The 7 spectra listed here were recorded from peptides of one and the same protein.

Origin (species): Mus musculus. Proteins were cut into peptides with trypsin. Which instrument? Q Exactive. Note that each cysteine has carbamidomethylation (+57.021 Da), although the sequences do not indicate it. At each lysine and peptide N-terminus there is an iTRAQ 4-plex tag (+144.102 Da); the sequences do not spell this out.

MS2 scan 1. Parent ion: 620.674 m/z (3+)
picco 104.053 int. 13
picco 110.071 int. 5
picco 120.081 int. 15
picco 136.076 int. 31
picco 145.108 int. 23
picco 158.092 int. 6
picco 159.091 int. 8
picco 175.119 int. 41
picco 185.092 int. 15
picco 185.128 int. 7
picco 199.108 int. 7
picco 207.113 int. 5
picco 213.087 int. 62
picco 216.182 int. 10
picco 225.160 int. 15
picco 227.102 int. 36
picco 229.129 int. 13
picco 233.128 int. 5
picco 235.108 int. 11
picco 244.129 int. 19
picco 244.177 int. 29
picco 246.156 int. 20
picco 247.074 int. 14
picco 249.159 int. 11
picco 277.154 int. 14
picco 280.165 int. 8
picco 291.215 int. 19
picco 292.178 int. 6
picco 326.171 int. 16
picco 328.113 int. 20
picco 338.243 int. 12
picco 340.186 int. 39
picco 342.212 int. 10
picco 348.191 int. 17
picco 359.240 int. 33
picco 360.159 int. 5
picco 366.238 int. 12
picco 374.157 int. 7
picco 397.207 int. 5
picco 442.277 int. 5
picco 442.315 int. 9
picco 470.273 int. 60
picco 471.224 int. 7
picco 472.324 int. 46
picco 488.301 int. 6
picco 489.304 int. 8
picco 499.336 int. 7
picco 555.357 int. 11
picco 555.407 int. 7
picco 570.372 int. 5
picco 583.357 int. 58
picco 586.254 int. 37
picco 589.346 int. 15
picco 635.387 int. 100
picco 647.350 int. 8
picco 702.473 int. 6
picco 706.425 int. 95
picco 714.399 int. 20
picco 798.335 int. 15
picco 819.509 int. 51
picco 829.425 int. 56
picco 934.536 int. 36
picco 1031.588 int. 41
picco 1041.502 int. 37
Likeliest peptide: VPEIMDPDLAYLIAR
Conf.: 0.99
Peak identities: {"104.05": "imm. M", "136.08": "imm. Y", "145.11": "intact tag", "158.09": "y1-NH3", "175.12": "y1", "185.09": "internal DP-CO", "185.13": "internal LA", "199.11": "internal PE-CO", "207.11": "internal AY-CO", "213.09": "internal DP", "216.18": "a1", "227.10": "internal PE", "229.13": "y2-NH3", "235.11": "internal AY", "244.18": "b1", "246.16": "y2", "247.07": "internal MD", "249.16": "internal YL-CO", "277.15": "internal YL", "326.17": "internal PDL", "328.11": "internal DPD", "340.19": "internal PEI", "342.21": "y3-NH3", "348.19": "internal LAY", "359.24": "y3", "360.16": "internal IMD", "397.21": "internal PDLA", "442.28": "a3", "470.27": "b3", "471.22": "internal PEIM", "472.32": "y4", "583.36": "b4", "586.25": "internal PEIMD", "635.39": "y5", "706.43": "y6", "714.40": "b5", "819.51": "y7", "829.43": "b6", "934.54": "y8", "1031.59": "y9", "1041.50": "b8"}

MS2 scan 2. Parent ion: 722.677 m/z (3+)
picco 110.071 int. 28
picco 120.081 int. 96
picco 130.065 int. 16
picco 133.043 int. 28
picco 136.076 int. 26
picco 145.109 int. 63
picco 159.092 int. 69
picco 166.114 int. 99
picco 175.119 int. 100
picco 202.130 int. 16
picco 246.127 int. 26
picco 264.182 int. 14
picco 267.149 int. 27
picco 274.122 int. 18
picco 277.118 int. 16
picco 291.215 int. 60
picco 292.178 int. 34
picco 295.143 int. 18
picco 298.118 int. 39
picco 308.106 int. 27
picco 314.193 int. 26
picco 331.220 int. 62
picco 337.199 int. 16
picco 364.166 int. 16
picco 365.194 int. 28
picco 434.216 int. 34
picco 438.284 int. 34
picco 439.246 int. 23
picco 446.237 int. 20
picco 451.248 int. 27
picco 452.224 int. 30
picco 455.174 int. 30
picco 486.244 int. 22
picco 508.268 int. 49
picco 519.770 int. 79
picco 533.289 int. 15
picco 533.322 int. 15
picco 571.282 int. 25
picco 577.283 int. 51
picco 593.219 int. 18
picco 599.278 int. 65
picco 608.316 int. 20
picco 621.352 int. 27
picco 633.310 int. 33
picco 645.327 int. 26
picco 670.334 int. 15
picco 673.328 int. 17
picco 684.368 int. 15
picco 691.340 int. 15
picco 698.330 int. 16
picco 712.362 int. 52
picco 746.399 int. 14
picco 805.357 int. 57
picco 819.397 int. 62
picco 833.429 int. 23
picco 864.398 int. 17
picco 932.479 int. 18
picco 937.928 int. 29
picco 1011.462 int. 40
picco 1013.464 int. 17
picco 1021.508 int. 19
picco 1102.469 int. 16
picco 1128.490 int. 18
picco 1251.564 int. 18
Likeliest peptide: FFCLWDDSTSLFGDRR
Conf.: 0.99
Peak identities: {"120.08": "imm. F", "133.04": "imm. C(cam)", "145.11": "intact tag", "159.09": "imm. W", "166.11": "y2^2", "175.12": "y1", "246.13": "internal CL-CO", "264.18": "a1", "274.12": "internal CL", "292.18": "b1", "308.11": "internal FC", "314.19": "y2-NH3", "331.22": "y2", "439.25": "b2", "486.24": "y4-NH3", "519.77": "y9^2", "571.28": "a3", "577.28": "y10^2", "599.28": "b3", "633.31": "y5-NH3", "684.37": "a4", "712.36": "b4", "746.40": "y6-NH3", "833.43": "y7-NH3", "864.40": "y14^2", "937.93": "y15^2", "1013.46": "b6", "1021.51": "y9-NH3", "1128.49": "b7", "1251.56": "y11-NH3"}

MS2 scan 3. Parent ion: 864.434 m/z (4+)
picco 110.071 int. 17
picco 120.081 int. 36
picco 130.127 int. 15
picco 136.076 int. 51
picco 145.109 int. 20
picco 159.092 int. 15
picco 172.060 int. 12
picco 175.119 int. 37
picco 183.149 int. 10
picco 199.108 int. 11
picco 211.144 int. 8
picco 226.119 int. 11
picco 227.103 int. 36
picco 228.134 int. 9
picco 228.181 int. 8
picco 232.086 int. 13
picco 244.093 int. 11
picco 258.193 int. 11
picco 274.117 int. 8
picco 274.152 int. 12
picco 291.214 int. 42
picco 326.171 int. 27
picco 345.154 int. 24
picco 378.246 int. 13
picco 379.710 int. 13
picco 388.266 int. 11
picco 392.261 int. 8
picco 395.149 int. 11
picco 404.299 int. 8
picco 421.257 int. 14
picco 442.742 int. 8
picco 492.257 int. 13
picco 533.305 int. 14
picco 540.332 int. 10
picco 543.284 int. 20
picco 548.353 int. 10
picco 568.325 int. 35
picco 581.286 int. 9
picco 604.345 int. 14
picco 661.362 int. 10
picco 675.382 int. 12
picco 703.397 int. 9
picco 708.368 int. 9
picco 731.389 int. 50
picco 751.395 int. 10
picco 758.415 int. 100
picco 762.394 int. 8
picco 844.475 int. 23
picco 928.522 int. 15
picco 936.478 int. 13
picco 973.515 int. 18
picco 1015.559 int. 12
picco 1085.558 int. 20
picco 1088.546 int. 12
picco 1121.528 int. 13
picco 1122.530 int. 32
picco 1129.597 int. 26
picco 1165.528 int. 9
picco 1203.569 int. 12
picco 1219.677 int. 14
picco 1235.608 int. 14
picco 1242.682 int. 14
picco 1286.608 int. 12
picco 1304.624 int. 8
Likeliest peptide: IYFYLEDDTIQVNEPEVINSGLPQGTSIR
Conf.: 0.90
Peak identities: {"120.08": "imm. F", "136.08": "imm. Y", "145.11": "intact tag", "175.12": "y1", "183.15": "internal LP-CO", "199.11": "internal EP-CO", "211.14": "internal LP", "226.12": "internal PQ", "227.10": "internal EP", "228.13": "internal QV", "244.09": "internal NE", "258.19": "b1", "326.17": "internal PEV", "379.71": "y7^2", "421.26": "b2", "533.31": "y5", "540.33": "a3", "568.33": "b3", "661.36": "y6", "703.40": "a4", "731.39": "b4", "758.42": "y7", "844.48": "b5", "928.52": "y9", "973.52": "b6", "1015.56": "y10", "1088.55": "b7", "1129.60": "y11", "1203.57": "b8", "1242.68": "y12", "1286.61": "b9-H2O", "1304.62": "b9"}

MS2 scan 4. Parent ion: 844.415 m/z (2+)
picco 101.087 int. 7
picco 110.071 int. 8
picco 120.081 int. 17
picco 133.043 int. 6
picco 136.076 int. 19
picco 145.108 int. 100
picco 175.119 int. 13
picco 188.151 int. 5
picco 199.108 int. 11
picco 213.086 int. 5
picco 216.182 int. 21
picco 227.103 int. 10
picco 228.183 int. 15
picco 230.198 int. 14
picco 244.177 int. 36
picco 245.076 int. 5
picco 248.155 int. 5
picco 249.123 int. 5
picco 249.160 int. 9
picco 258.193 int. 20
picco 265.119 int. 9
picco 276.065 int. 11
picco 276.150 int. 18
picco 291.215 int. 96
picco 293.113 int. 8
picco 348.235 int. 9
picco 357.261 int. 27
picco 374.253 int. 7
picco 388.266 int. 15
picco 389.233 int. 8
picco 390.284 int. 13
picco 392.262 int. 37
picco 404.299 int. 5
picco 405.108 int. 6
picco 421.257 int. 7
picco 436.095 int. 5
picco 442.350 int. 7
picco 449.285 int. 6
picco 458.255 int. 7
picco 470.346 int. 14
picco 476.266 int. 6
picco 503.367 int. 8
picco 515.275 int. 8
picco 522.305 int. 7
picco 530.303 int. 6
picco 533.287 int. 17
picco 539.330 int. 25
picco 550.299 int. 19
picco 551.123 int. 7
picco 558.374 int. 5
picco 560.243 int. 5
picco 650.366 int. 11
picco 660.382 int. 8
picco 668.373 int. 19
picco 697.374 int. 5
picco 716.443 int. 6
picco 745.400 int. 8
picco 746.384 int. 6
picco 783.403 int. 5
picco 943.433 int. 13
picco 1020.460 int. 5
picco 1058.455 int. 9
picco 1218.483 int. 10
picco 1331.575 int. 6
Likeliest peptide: VLLCDCDEFTK
Conf.: 0.99
Peak identities: {"120.08": "imm. F", "133.04": "imm. C(cam)", "145.11": "intact tag", "216.18": "a1", "244.18": "b1", "245.08": "internal DE", "249.12": "internal FT", "276.07": "internal CD", "291.22": "y1", "357.26": "b2", "374.25": "y2-H2O", "392.26": "y2", "405.11": "internal CDE", "436.10": "internal CDC", "442.35": "a3", "470.35": "b3", "522.31": "y3-NH3", "539.33": "y3", "551.12": "internal CDCD", "650.37": "y4-H2O", "668.37": "y4", "745.40": "b5", "783.40": "y5", "943.43": "y6", "1020.46": "b7", "1058.46": "y7", "1218.48": "y8", "1331.58": "y9"}

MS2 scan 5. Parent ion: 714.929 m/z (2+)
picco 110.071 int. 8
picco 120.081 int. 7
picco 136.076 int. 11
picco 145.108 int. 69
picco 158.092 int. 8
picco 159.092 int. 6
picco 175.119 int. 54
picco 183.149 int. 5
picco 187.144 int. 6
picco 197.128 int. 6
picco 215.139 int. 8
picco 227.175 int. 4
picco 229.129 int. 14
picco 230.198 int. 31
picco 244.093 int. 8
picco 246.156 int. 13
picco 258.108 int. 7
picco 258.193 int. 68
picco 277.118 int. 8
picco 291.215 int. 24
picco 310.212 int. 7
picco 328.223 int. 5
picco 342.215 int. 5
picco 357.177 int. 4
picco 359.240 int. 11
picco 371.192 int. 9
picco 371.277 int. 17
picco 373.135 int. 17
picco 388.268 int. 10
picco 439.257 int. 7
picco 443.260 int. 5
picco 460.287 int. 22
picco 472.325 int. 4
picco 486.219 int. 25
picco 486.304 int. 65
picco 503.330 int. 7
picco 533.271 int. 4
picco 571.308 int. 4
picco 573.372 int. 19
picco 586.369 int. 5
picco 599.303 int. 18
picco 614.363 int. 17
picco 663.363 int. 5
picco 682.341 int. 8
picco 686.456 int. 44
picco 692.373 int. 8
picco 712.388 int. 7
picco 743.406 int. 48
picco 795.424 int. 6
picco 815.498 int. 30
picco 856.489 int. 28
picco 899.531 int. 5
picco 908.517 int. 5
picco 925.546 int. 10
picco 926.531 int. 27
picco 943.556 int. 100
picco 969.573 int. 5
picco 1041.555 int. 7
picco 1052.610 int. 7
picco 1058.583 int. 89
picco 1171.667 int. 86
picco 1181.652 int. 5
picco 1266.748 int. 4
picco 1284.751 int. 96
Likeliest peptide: LIDQELITIAR
Conf.: 0.99
Peak identities: {"145.11": "intact tag", "158.09": "y1-NH3", "175.12": "y1", "187.14": "internal IT-CO", "197.13": "internal IT-H2O", "215.14": "internal IT", "227.18": "internal LI", "229.13": "y2-NH3", "230.20": "a1", "244.09": "internal DQ", "246.16": "y2", "258.11": "internal QE", "258.19": "b1", "310.21": "internal LIT-H2O", "328.22": "internal LIT", "342.22": "y3-NH3", "357.18": "internal IDQ", "359.24": "y3", "371.19": "internal QEL", "371.28": "b2", "373.14": "internal DQE", "443.26": "y4-NH3", "460.29": "y4", "486.22": "internal IDQE", "486.30": "b3", "573.37": "y5", "586.37": "a4", "614.36": "b4", "686.46": "y6", "743.41": "b5", "815.50": "y7", "856.49": "b6", "925.55": "y8-H2O", "926.53": "y8-NH3", "943.56": "y8", "969.57": "b7", "1041.56": "y9-NH3", "1052.61": "b8-H2O", "1058.58": "y9", "1171.67": "y10"}

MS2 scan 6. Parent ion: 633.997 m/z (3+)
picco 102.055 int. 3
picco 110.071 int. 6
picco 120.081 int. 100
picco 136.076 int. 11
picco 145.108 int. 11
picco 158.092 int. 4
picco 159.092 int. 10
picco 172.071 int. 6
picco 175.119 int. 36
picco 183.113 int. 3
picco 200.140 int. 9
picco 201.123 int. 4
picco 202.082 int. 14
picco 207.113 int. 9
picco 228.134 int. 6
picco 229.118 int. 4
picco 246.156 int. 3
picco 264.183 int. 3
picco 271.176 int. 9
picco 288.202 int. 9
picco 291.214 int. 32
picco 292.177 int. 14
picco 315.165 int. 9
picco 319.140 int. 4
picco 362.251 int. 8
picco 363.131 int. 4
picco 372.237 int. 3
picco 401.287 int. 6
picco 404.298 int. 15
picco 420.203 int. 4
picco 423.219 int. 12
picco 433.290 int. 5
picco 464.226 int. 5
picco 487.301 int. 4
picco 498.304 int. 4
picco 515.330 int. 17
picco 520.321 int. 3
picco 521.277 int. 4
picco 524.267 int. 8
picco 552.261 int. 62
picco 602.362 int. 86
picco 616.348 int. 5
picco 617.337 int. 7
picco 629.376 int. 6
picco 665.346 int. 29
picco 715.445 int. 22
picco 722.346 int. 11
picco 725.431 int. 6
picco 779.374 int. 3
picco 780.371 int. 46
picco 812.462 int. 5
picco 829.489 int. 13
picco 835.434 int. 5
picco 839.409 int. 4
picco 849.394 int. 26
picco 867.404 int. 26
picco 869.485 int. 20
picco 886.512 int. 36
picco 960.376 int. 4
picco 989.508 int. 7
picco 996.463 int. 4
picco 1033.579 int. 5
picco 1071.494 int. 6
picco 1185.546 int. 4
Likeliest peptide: FMELDSFGNISNILR
Conf.: 0.99
Peak identities: {"102.06": "imm. E", "120.08": "imm. F", "145.11": "intact tag", "158.09": "y1-NH3", "172.07": "internal GN", "175.12": "y1", "183.11": "internal IS-H2O", "200.14": "internal NI-CO", "201.12": "internal IS", "202.08": "internal SN", "228.13": "internal NI", "229.12": "internal LD", "264.18": "a1", "271.18": "y2-NH3", "288.20": "y2", "292.18": "b1", "315.17": "internal NIS", "319.14": "internal FGN", "401.29": "y3", "423.22": "b2", "498.30": "y4-NH3", "515.33": "y4", "524.27": "a3", "552.26": "b3", "602.36": "y5", "665.35": "b4", "715.45": "y6", "780.37": "b5", "812.46": "y7-NH3", "829.49": "y7", "839.41": "a6", "849.39": "b6-H2O", "867.40": "b6", "869.49": "y8-NH3", "886.51": "y8", "996.46": "b7-H2O", "1033.58": "y9", "1071.49": "b8", "1185.55": "b9"}

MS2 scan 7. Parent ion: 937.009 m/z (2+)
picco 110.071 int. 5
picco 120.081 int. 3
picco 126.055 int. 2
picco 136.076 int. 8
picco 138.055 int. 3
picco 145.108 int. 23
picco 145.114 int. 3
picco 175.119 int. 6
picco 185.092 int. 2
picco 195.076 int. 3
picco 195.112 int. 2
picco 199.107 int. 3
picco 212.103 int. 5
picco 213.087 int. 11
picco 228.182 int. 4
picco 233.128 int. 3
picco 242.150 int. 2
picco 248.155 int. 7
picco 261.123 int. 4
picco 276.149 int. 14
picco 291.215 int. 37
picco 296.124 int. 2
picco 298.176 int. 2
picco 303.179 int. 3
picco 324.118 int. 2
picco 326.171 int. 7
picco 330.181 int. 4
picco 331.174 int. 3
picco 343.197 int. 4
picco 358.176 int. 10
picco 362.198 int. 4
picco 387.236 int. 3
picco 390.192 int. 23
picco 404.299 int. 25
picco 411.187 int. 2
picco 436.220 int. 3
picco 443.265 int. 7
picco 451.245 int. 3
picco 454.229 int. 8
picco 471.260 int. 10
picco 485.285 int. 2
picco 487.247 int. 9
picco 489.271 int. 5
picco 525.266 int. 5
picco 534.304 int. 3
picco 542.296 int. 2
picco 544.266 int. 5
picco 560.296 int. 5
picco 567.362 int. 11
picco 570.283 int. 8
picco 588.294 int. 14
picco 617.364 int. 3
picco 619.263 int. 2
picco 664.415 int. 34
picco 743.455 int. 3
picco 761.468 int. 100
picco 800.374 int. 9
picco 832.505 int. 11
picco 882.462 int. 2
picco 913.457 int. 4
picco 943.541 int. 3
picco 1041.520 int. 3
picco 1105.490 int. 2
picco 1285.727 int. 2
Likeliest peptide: MNPTPDLQAPPYLK
Conf.: 0.99
Peak identities: {"136.08": "imm. Y", "145.11": "intact tag", "185.09": "internal PD-CO", "195.11": "internal PP", "199.11": "internal PT", "212.10": "internal NP", "213.09": "internal PD", "233.13": "internal PY-CO", "242.15": "internal LQ", "248.16": "a1", "261.12": "internal PY", "276.15": "b1", "291.22": "y1", "326.17": "internal PDL", "358.18": "internal PPY", "362.20": "a2", "390.19": "b2", "404.30": "y2", "411.19": "internal PTPD", "454.23": "internal PDLQ", "471.26": "internal PPYL", "487.25": "b3", "525.27": "internal PDLQA", "560.30": "a4", "567.36": "y3", "570.28": "b4-H2O", "588.29": "b4", "664.42": "y4", "761.47": "y5", "800.37": "b6", "832.51": "y6", "913.46": "b7", "943.54": "y7-NH3", "1041.52": "b8", "1285.73": "y10"}

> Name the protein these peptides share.
EF-hand domain-containing family member C2 (Efhc2, Q9D485).

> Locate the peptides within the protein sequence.
IYFYLEDDTIQVNEPEVINSGLPQGTSIR (104-132), FFCLWDDSTSLFGDRR (232-247), VLLCDCDEFTK (351-361), FMELDSFGNISNILR (421-435), LIDQELITIAR (594-604), VPEIMDPDLAYLIAR (608-622), MNPTPDLQAPPYLK (701-714).

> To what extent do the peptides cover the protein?
111 of 750 amino acid residues (15%).